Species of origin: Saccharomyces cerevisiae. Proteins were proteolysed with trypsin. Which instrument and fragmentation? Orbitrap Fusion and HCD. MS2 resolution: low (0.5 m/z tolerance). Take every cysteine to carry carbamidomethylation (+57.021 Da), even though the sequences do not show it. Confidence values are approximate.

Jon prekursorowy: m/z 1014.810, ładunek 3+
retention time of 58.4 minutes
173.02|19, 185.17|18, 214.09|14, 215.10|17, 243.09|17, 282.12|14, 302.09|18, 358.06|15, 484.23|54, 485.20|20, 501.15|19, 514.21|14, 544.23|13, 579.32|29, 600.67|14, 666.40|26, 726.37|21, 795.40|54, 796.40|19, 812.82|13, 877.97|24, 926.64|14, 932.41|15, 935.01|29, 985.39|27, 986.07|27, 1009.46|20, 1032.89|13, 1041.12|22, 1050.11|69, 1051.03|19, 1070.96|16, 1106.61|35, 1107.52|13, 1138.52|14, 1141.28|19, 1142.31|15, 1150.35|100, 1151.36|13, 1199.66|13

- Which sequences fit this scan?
  LEDGETVSIETNSFENDDDHPTLPVLR [confident]

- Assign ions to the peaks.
  1150.35 = y20++, 1050.11 = y18++, 484.23 = y4, 795.40 = y7, 1106.61 = y19++, 579.32 = y5-H2O, 935.01 = y16++, 985.39 = y17++, 877.97 = y15++, 1041.12 = y18-H2O++, 726.37 = b7-H2O, 485.20 = y4 isotope, 796.40 = y7 isotope, 215.10 = a2, 243.09 = b2, 932.41 = y8, 358.06 = b3, 1199.66 = y21++, 544.23 = b5